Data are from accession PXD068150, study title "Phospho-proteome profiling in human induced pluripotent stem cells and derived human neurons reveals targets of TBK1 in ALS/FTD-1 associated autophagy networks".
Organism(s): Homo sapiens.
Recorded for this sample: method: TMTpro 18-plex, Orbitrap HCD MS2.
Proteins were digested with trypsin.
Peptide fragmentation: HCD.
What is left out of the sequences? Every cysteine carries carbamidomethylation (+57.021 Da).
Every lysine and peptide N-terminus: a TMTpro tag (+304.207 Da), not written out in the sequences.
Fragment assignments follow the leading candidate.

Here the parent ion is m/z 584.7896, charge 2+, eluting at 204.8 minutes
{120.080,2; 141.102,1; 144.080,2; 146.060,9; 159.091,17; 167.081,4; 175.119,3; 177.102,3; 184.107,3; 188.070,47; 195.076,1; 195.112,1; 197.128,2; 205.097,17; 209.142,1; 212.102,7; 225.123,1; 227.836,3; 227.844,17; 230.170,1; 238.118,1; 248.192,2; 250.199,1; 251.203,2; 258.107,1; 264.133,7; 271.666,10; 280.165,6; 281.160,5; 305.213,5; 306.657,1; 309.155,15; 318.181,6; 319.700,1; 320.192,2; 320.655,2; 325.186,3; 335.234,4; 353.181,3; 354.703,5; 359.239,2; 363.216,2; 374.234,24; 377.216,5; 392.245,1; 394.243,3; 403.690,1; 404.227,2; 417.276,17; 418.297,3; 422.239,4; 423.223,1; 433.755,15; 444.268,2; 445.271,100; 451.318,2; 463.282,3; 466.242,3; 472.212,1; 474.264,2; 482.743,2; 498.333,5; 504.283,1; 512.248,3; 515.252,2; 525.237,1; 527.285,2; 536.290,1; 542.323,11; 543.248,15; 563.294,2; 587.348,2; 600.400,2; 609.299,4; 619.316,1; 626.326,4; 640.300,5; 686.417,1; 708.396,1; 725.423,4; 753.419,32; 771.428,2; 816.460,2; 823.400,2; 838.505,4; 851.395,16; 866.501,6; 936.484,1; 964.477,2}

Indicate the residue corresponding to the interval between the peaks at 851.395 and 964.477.
Taking the difference yields 113.082, in agreement with leucine or isoleucine (L/I), residue mass 113.084.

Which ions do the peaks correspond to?
y(1) +W = 205.097 | y(2) +L = 318.181 | y(5) +PPN = 626.326 | b(1) +S(ph) = 472.212 | b(2) +A = 543.248 | b(3) +P = 640.300 | b(5) +PN = 851.395 | b(6) +L = 964.477 | y(4)-NH3 = 512.248 | y(5)-NH3 = 609.299 | b(2)-H3PO4 = 445.271 | b(2)-H2O = 525.237 | b(3)-H3PO4 = 542.323 | b(5)-H3PO4 = 753.419 | b(6)-H3PO4 = 866.501 | a(2) = 515.252 | a(5) = 823.400 | a(6) = 936.484 | int PN-CO = 184.107 | int PP = 195.112 | int PN = 212.102 | int PPN = 309.155 | int PNL = 325.186 | int PPNL = 422.239 | immonium W = 159.091 | cleaved tag = 305.213

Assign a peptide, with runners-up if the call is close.
1. S(ph)APPNLW: almost certain, 99%